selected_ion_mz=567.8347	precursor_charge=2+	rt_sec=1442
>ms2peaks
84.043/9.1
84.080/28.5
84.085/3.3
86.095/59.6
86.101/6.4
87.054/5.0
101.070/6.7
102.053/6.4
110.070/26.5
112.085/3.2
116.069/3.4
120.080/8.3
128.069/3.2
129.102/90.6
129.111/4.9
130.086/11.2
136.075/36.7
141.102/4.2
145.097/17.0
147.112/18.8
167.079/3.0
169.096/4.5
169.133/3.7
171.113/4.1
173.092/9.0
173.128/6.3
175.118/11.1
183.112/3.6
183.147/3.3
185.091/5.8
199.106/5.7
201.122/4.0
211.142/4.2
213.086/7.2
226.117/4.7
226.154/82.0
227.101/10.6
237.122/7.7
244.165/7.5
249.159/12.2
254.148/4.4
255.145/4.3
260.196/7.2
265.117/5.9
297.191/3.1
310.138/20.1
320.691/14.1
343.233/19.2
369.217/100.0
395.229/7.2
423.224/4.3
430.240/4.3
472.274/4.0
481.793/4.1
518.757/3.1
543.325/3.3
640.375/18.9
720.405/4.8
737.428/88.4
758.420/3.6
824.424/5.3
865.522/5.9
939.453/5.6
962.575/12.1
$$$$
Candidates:
- TAPKPPISAPR (prob. 99%)
PTMs: none | Formula: C51H87N15O14 | Theoretical neutral mass: 1133.6557 Da | Explained intensity: 44% | Protein: Serine/threonine-protein kinase CLA4 (CLA4, P48562) | Position in protein: 456-466
Ions assigned: 84.080 [immonium K-NH3], 86.095 [immonium L/I], 112.085 [immonium R-NH3], 145.097 [a2], 173.092 [b2], 175.118 [y1], 255.145 [y2-NH3], 297.191 [int(APK)], 320.691 [y6 2+], 369.217 [y7 2+], 395.229 [int(PPIS)], 430.240 [y4], 481.793 [y9 2+], 543.325 [y5], 640.375 [y6], 720.405 [y7-NH3], 737.428 [y7], 865.522 [y8], 962.575 [y9]

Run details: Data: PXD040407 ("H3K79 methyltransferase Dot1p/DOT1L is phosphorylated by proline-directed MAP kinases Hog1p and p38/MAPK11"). This one is from Saccharomyces cerevisiae. The sample: material: purified Dot1p protein (gel band). The proteins underwent trypsin digestion. MS instrument: Q Exactive HF.